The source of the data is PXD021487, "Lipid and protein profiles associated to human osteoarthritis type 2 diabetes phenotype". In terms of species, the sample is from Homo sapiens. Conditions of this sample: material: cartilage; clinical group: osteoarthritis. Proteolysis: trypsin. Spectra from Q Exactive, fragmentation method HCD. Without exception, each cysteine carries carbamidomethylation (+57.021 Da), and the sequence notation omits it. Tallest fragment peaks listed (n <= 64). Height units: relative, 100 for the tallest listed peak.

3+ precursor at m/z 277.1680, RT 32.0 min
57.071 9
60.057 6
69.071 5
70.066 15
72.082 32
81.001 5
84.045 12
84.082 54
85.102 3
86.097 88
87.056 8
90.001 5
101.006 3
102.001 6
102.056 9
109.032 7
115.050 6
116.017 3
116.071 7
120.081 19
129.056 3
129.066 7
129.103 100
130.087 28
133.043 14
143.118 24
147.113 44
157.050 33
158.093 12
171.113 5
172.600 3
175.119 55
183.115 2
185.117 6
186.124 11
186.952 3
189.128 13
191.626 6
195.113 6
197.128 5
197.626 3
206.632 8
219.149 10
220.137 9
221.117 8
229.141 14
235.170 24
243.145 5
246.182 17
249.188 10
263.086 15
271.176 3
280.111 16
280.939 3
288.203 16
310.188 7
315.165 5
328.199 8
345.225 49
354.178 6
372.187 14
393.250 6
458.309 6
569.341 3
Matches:
1. GGKELGLR	99%
Modifications: none
Molecular formula: C35H64N12O11
Calculated monoisotopic mass: 828.4818 Da
Precursor error: +0.5 ppm
Share of listed intensity explained: 38%
Cleavages seen: 6 of 7
Organism: Homo sapiens
Residues whose order the peaks leave open: none
Labelled peaks: 86.097 [imm L/I], 175.119 [y1+], 84.082 [imm K-NH3], 345.225 [y3+], 288.203 [y2+], 372.187 [b4+], 158.093 [y1-NH3+], 84.045 [imm E-H2O], 102.056 [imm E], 87.056 [a2+], 328.199 [y3-NH3+], 115.050 [b2+], 458.309 [y4+], 354.178 [b4-H2O+], 315.165 [GKE internal], 243.145 [b3+], 569.341 [y5-H2O+], 271.176 [y2-NH3+]